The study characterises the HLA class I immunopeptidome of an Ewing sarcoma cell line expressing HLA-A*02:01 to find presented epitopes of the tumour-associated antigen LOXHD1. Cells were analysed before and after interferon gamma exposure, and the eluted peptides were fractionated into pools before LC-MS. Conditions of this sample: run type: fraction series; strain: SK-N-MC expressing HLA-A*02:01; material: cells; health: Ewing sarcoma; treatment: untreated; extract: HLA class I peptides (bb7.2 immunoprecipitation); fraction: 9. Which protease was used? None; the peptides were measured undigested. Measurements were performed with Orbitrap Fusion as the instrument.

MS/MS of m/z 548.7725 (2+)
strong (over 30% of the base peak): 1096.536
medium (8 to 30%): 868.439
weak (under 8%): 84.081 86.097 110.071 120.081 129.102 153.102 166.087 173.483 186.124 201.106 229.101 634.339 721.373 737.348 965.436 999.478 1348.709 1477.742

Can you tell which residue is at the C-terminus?
L/I = leucine or isoleucine.

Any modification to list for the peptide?
Nope.

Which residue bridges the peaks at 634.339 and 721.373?
Observed 87.034, residue mass 87.032, matched to serine (S).

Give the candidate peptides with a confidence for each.
#1 PMFSGKSTEL | secure

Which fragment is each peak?
84.08 -> imm K-NH3, 86.10 -> imm L/I, 120.08 -> imm F, 201.11 -> a(2), 229.10 -> b(2), 634.34 -> y(6), 721.37 -> y(7), 868.44 -> y(8), 965.44 -> b(9), 999.48 -> y(9), 1096.54 -> prec

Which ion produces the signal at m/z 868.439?
That peak, m/z 868.439, is y(8): the last 8 residues (FSGKSTEL), charge 1+.

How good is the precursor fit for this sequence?
The m/z calculates to 548.7708, so the error is +3.1 ppm.